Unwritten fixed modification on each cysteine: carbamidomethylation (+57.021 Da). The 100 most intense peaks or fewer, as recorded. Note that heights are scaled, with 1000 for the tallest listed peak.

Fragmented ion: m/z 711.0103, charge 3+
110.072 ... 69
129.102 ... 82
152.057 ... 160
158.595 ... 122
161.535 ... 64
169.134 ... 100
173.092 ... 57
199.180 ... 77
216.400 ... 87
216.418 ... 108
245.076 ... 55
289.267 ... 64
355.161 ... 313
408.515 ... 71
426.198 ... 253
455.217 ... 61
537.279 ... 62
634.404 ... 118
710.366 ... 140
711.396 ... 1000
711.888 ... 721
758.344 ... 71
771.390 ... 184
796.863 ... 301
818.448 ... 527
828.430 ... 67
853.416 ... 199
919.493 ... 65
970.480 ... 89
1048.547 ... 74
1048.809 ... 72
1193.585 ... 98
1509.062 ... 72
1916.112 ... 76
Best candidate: [Gln->pyro-Glu]-QATAALTALSDVDNDEETRK (tentative)
Precursor neutral mass: 2130.009 Da
Identified fragments:
796.863: y14²⁺
853.416: y15²⁺
355.161: b4
426.198: b5
129.102: y1-H2O

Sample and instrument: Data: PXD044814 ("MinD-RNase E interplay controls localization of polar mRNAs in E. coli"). Species sampled: Escherichia coli. Experimental condition: strain: chi1488 (minicell-producing); material: minicells (cell poles); extract: anti-GFP pull-down of MS2-GFP-bound RNA, on-bead tryptic digest. Enzyme: trypsin. Acquired on Q Exactive Plus. Note that fragments of known charge are reported as if singly charged.